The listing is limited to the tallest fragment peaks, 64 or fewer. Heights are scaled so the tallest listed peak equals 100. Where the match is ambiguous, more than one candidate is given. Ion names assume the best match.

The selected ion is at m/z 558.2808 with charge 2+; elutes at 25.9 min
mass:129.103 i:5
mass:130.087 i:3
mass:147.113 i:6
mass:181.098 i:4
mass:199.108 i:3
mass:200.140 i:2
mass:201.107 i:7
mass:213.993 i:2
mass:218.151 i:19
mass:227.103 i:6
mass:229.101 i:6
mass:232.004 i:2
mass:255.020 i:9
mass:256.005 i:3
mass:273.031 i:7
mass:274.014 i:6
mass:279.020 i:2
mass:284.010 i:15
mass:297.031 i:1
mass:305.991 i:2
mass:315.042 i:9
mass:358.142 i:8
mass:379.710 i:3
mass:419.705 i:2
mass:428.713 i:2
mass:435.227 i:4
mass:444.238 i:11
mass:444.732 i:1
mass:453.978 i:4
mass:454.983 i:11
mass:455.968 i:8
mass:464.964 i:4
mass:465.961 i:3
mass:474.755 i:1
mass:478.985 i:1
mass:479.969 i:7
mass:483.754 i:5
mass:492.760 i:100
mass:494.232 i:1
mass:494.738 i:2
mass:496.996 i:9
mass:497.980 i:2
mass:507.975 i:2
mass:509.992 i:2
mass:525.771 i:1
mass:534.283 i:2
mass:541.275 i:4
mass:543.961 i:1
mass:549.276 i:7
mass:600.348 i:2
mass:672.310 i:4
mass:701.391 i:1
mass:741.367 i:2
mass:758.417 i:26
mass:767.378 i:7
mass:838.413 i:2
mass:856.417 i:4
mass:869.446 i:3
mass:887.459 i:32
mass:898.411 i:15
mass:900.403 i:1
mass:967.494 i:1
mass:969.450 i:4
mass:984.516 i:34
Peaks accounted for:
* 129.103 = y1-H2O
* 130.087 = y1-NH3
* 147.113 = y1
* 199.108 = internal-PE-CO
* 200.140 = y2-H2O
* 201.107 = a2
* 218.151 = y2
* 227.103 = internal-PE
* 229.101 = b2
* 358.142 = b3
* 379.710 = y7++
* 435.227 = y8-H2O++
* 483.754 = y9-H2O++
* 492.760 = y9++
* 541.275 = internal-PEGTR
* 549.276 = precursor-H2O++
* 600.348 = y5
* 672.310 = b6
* 701.391 = y6
* 758.417 = y7
* 869.446 = y8-H2O
* 887.459 = y8
* 898.411 = b8
* 967.494 = y9-NH3
* 969.450 = b9
* 984.516 = y9
Plausible peptides:
1. MPEGTRPEAK: 0.99
Modified residues: none | Theoretical neutral mass: 1114.5441 Da | Mass error: +2.6 ppm | Explained intensity: 67% | Cleavages seen: 8 of 9 | Source protein: Interleukin-31 receptor subunit alpha (IL31RA, Q8NI17) | Location: 675-684 | Taxon: Homo sapiens | Residues whose order the peaks leave open: P7-E8

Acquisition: Species of origin: Homo sapiens. The protease here was trypsin. Spectra were acquired by HCD fragmentation.